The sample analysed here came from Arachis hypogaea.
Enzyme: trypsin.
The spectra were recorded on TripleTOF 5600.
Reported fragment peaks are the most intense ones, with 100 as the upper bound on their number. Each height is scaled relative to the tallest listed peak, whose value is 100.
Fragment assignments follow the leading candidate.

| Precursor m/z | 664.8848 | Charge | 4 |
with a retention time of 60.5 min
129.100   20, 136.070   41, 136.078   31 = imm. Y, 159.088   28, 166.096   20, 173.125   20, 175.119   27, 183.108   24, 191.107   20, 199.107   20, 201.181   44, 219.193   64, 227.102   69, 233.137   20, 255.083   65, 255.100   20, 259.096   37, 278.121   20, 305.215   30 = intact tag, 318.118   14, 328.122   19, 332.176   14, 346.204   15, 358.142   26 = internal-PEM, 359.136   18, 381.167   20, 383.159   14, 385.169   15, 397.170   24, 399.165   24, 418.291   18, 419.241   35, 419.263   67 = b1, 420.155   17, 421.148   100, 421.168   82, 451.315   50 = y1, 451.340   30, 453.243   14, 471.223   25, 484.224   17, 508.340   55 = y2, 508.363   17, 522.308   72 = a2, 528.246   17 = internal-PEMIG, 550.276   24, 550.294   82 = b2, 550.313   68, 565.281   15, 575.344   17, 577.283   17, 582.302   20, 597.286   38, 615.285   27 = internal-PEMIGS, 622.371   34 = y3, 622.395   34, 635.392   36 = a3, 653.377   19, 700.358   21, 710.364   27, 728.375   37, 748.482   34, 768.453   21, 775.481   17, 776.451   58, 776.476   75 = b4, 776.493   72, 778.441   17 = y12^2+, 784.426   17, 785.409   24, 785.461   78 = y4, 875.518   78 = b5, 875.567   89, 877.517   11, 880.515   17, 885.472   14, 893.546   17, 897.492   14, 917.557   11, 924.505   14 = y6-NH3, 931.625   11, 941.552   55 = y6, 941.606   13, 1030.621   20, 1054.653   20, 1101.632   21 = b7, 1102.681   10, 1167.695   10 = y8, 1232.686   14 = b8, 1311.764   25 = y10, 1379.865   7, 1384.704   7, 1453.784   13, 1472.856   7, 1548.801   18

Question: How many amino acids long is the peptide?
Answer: Length: 19 residues.

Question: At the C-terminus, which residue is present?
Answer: Lysine, K.

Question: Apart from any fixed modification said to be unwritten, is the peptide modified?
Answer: Yes. Present: an iTRAQ 8-plex tag on the N-terminus and an iTRAQ 8-plex tag on K19.

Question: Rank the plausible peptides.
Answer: [iTRAQ8plex]-NMIIVPEMIGSIIGVYNGK[iTRAQ8plex] [near certain]

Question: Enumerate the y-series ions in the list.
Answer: y1, y2, y3, y4, y6, y8, y10 and y12.

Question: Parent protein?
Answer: Protein FAR1-RELATED SEQUENCE (Ahy_A06g026381, A0A445CKC1), residues 96 to 114 (other genes whose proteins hold it: 4).

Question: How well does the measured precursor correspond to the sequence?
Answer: m/z calculated: 664.8811. Resulting error: +5.6 ppm.

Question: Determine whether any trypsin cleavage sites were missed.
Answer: No missed cleavages.